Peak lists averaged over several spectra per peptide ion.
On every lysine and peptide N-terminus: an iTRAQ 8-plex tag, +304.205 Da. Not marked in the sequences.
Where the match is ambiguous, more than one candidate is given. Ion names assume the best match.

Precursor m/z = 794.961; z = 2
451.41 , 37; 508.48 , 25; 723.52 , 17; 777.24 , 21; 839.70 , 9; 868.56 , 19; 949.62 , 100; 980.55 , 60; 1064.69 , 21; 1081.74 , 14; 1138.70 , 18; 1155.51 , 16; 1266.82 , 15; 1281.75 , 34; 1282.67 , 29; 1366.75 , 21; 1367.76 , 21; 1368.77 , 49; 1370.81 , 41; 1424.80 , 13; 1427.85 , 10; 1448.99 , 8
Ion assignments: y1 at 451.41; y2 at 508.48; y6 at 949.62; b6 at 980.55; y7 at 1064.69; b7 at 1081.74; b8 at 1138.70
Hits:
1) YGDNIITGK (0.98)
PTMs: only the fixed ones
Calculated monoisotopic mass: 1587.9082 Da
Matched intensity: 46%
Bonds covered: 5 of 8
Protein: Dihydrolipoyl dehydrogenase 2, chloroplastic (LPD2, F4JLP5)
Location: 207-215
Species: Arabidopsis thaliana
Order not fixed by the main ion series: Y1-G2, N4-I6

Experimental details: Organism of origin: Arabidopsis thaliana. These are CID spectra. Fragment m/z values are accurate only to about 0.5.